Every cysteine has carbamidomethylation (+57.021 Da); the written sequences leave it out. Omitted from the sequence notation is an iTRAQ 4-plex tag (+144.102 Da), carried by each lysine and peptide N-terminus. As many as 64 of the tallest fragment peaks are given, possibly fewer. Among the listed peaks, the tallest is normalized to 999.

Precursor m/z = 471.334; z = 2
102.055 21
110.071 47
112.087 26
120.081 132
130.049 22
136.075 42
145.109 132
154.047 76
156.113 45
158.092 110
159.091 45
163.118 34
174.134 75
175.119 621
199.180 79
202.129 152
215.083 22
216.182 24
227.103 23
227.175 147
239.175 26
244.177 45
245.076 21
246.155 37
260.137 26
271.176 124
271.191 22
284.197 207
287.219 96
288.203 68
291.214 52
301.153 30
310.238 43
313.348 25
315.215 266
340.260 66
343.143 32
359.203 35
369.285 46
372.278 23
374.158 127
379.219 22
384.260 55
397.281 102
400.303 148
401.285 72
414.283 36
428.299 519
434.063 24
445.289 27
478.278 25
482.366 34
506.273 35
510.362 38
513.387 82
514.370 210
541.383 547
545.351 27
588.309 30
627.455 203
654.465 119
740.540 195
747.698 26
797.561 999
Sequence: GLLLLLR
How sure: leaning
Also possible: GLLILLR - doubtful; GLIILIR - doubtful; GLILLIR - doubtful
These differ only by I and L, which have the same mass.
Observed mass: 940.653 Da
Annotated peaks, taking the likeliest candidate: 175.119 = y1 | 288.203 = y2 | 401.285 = y3 | 514.370 = y4 | 627.455 = y5 | 740.540 = y6 | 202.129 = b1 | 315.215 = b2 | 428.299 = b3 | 541.383 = b4 | 654.465 = b5 | 158.092 = y1-NH3 | 271.176 = y2-NH3 | 384.260 = y3-NH3 | 174.134 = a1 | 287.219 = a2 | 400.303 = a3 | 513.387 = a4 | 199.180 = internal LL-CO | 227.175 = internal LL | 340.260 = internal LLL | 112.087 = R-NH3 immonium | 145.109 = whole tag

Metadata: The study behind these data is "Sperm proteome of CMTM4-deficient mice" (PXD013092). The material is from Mus musculus. Proteolysis: trypsin. Acquisition was done on Q Exactive.